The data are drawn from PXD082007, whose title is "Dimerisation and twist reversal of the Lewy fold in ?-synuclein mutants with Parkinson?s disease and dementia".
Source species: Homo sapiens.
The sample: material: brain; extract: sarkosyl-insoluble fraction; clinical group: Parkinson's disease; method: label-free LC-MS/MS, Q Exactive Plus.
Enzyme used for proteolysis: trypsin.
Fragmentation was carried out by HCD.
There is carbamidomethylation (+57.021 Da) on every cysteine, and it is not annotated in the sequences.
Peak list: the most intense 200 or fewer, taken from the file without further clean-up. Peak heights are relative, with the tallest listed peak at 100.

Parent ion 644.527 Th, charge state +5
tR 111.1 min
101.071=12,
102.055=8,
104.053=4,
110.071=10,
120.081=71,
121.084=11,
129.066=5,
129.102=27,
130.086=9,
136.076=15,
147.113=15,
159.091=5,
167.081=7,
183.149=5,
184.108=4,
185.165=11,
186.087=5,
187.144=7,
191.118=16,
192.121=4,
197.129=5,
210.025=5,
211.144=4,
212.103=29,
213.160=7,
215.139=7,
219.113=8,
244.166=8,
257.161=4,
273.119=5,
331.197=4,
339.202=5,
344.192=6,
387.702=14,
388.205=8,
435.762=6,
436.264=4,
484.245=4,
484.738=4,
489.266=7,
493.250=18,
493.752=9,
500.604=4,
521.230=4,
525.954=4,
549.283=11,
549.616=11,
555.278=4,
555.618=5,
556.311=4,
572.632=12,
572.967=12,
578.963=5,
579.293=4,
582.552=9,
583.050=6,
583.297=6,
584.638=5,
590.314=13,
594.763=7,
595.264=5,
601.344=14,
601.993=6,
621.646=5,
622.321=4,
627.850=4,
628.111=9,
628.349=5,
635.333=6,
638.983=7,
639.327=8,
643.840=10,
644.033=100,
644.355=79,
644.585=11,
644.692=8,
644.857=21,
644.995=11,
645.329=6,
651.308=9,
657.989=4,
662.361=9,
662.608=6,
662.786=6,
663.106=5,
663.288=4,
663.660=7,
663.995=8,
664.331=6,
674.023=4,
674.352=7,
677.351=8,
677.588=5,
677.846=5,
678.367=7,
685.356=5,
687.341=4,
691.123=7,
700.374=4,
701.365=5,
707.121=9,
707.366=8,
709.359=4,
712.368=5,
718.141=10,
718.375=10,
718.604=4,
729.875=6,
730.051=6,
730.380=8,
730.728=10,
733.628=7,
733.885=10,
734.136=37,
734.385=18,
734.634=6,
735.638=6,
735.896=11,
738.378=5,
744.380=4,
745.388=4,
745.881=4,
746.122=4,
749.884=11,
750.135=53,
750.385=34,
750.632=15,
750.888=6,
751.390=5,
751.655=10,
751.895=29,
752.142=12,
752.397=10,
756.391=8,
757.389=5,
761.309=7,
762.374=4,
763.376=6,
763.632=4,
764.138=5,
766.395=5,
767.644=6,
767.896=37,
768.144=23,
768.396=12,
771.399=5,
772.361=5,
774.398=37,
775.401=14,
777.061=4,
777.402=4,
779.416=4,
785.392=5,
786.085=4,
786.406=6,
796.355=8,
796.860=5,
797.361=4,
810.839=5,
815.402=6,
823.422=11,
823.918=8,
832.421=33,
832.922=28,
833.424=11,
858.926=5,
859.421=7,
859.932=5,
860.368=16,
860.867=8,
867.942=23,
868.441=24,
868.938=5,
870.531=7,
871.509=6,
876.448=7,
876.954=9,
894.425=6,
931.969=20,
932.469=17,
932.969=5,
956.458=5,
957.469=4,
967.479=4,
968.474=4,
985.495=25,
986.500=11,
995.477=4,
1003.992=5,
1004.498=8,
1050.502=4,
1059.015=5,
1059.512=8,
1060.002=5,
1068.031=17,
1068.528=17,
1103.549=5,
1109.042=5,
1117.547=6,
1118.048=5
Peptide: ELEDLVRREHASIDAQSGAGVPNPSTSASPK
Match confidence: 0.99
Alternatives: nothing close
Calculated mass: 3217.5963 Da | Bonds covered: 16 of 30 | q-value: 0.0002 | Observed mass: 3217.599 Da
Explained peaks: 101.07: imm(Q), 102.06: a1, 110.07: imm(H), 129.10: y1-H2O, 130.09: y1-NH3, 147.11: y1, 186.09: int GAG, 215.14: a2, 244.17: y2, 273.12: int QSG, 331.20: y3, 387.70: y8^2+, 388.21: y8^2+ isotope, 484.25: y10-H2O^2+, 484.74: y10-NH3^2+, 489.27: y5, 493.25: y10^2+, 493.75: y10^2+ isotope, 555.28: b14^3+, 555.62: b14^3+ isotope, 578.96: b15^3+, 579.29: b15^3+ isotope, 590.31: y6, 621.65: b16^3+, 635.33: y14^2+, 639.33: b10^2+, 677.35: y7, 709.36: b12-H2O^2+, 718.38: b12^2+, 756.39: y8-H2O, 757.39: y8-H2O isotope, 766.40: b13-NH3^2+, 774.40: y8, 775.40: y8 isotope, 823.42: b14-H2O^2+, 823.92: b14-H2O^2+ isotope, 832.42: b14^2+, 832.92: b14^2+ isotope, 833.42: b14^2+ 2nd isotope, 858.93: b15-H2O^2+, 859.42: b15-NH3^2+, 867.94: b15^2+, 868.44: b15^2+ isotope, 868.94: b15^2+ 2nd isotope, 931.97: b16^2+, 932.47: b16^2+ isotope, 932.97: b16^2+ 2nd isotope, 967.48: y10-H2O, 968.47: y10-H2O isotope, 985.50: y10, 986.50: y10 isotope, 995.48: b18-NH3^2+, 1003.99: b18^2+, 1004.50: b18^2+ isotope, 1059.02: b20-H2O^2+, 1059.51: b20-NH3^2+, 1068.03: b20^2+, 1068.53: b20^2+ isotope, 1109.04: b21-NH3^2+, 1117.55: b21^2+, 1118.05: b21^2+ isotope